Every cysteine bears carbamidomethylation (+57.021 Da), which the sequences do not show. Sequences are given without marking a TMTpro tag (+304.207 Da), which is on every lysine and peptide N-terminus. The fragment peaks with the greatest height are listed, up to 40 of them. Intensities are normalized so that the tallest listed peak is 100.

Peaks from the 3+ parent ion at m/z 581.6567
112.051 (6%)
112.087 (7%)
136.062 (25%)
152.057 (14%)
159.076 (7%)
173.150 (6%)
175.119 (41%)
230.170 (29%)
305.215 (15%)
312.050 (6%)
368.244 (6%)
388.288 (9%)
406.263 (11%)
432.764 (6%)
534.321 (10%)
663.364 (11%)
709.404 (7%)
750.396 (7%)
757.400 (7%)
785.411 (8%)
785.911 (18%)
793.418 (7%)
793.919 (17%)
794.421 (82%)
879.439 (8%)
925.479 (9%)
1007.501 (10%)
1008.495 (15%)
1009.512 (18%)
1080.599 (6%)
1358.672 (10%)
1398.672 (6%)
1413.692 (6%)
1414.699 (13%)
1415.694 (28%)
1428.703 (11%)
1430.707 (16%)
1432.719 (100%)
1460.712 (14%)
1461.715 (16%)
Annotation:
  175.119 y1 +R
  368.244 y3++ +QK
  432.764 y4++ +E
  1080.599 y6 +SE
  406.263 b1 +T
  534.321 b2 +Q
  663.364 b3 +E
  750.396 b4 +S
  879.439 b5 +E
  112.087 immonium R-NH3
  305.215 intact tag
Proposed sequence: TQESEEQKR (confidence 99%)
Elemental formula: C60[13C]14H125N17[15N]4O26
Bonds covered: 7 of 8
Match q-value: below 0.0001
Taxon: Homo sapiens
Measured neutral mass: 1741.948 Da

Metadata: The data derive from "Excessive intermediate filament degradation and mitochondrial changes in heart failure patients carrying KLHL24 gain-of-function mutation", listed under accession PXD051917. Derived from Homo sapiens. Proteolysis: trypsin. The fragmentation method was HCD, and the measurements were made on Orbitrap Exploris 480.